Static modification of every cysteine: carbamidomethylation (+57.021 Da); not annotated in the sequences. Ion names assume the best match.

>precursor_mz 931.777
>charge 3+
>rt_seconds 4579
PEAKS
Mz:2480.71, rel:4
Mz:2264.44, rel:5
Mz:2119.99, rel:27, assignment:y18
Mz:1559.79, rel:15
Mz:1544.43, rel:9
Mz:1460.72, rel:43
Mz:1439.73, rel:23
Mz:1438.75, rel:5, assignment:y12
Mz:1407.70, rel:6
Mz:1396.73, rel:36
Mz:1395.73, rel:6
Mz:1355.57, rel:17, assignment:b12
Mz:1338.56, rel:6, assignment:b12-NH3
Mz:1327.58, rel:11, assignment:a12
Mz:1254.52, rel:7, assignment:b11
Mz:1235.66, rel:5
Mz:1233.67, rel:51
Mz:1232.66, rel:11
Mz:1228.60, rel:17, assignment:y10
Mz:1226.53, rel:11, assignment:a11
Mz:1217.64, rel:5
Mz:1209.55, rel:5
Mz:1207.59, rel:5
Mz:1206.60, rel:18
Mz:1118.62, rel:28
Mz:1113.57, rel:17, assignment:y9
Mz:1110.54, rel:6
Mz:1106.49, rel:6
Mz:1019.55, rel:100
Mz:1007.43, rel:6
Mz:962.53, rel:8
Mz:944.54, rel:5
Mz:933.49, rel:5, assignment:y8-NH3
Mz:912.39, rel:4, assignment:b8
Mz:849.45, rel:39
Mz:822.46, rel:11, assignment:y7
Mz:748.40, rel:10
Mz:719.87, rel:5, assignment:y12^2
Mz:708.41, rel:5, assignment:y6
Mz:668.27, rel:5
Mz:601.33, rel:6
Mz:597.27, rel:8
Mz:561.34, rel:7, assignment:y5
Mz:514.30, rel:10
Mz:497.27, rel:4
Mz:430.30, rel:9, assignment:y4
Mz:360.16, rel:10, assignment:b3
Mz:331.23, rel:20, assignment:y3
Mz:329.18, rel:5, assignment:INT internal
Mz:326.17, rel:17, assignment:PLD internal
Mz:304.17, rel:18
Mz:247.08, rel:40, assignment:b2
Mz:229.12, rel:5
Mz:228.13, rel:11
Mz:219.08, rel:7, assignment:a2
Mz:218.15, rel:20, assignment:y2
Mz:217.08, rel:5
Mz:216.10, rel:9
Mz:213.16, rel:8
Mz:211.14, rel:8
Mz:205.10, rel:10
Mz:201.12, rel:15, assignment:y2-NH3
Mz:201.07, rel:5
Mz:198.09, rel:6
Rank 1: MDINTVSEVNETPLDYQNFMVLAK + a sodium ion in place of a proton (+21.982 Da) (site open)
Conf.: strong, 90%
From protein: Basic membrane protein (tpn39b, A0A0B7GTT8)

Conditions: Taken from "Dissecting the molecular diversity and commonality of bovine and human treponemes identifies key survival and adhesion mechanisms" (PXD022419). Conditions of this sample: organism: Treponema phagedenis; material: cell pellet. Enzyme used for proteolysis: trypsin. The mass spectrometer was Q Exactive.